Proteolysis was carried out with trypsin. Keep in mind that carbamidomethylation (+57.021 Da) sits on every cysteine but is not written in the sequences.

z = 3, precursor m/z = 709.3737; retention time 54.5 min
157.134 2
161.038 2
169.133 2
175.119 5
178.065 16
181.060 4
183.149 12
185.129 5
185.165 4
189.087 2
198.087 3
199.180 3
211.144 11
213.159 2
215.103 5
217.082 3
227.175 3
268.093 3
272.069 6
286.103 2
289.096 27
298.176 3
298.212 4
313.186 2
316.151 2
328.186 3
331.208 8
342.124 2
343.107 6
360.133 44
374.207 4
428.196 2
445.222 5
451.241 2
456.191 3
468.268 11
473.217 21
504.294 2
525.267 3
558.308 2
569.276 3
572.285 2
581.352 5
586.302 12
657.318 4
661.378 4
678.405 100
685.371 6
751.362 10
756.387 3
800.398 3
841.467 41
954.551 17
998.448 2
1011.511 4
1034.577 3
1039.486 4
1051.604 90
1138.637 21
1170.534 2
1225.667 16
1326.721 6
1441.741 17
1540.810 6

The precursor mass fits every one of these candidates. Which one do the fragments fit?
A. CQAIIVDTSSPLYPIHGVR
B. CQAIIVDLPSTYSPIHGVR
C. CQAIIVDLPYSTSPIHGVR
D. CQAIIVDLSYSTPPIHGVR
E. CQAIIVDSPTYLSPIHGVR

Answer: A

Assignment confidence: 99%
Identified fragments:
157.134	internal-AI-CO
175.119	y1
183.149	internal-PL-CO
185.129	internal-AI
185.165	internal-IV-CO
189.087	internal-TS
199.180	internal-II-CO
211.144	internal-PL
213.159	internal-IV
215.103	internal-VD
217.082	internal-DT
227.175	internal-II
272.069	b2-NH3
289.096	b2
298.176	internal-SPL
298.212	internal-AII
313.186	internal-QAI
316.151	internal-VDT
328.186	internal-IVD
331.208	y3
342.124	b3-H2O
343.107	b3-NH3
360.133	b3
374.207	internal-PLY
445.222	a4
451.241	y4-NH3
456.191	b4-NH3
468.268	y4
473.217	b4
504.294	internal-PIHGV
558.308	a5
569.276	b5-NH3
581.352	y5
586.302	b5
661.378	y6-NH3
678.405	y6
685.371	b6
800.398	b7
841.467	y7
954.551	y8
1034.577	y9-NH3
1051.604	y9
1138.637	y10
1225.667	y11
1326.721	y12
1441.741	y13
1540.810	y14
Likely interfering peptide: NEKGEVVPVCVNVGDKVFLPEYGGTK, 4+, precursor 709.37. Ions: y5 525.267, b6 657.318, y7 751.362, b7 756.387, y9 1011.511